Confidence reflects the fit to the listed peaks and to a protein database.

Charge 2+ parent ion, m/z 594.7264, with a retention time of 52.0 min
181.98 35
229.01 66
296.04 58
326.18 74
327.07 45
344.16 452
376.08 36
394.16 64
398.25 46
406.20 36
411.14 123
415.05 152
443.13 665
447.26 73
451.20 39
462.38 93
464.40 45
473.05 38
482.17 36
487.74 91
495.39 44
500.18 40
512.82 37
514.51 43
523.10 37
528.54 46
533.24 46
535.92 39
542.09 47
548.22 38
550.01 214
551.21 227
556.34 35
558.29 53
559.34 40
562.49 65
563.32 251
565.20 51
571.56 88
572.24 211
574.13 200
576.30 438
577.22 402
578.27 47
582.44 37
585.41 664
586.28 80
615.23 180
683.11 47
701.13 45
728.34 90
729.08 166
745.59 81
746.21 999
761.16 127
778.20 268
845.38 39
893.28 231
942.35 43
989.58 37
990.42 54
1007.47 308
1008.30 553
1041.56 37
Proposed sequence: NNDVDGYDNY (prob. 99%)
Error: +1.3 ppm; Share of listed intensity explained: 51%; Bond coverage: 8 of 9; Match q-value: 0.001; Neutral mass: 1187.438 Da; Termini: one end was not made by the enzyme; Residues the ladder does not order: none
Ions assigned:
181.98  y1
229.01  b2
296.04  y2
326.18  b3-H2O
344.16  b3
394.16  y3-NH3
411.14  y3
443.13  b4
558.29  b5
574.13  y4
585.41  precursor-H2O²⁺
615.23  b6
746.21  y6
761.16  b7-NH3
778.20  b7
845.38  y7
893.28  b8
942.35  y8-H2O
1007.47  b9

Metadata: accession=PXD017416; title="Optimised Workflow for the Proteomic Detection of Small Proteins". Recorded for this sample: organism: Bacillus subtilis; strain: 168 trp+; material: cells; extract: Arg-C digest; method: LTQ Orbitrap Elite, CID. Spectra were acquired by CID fragmentation. Expect fragment mass errors of up to 0.5 m/z.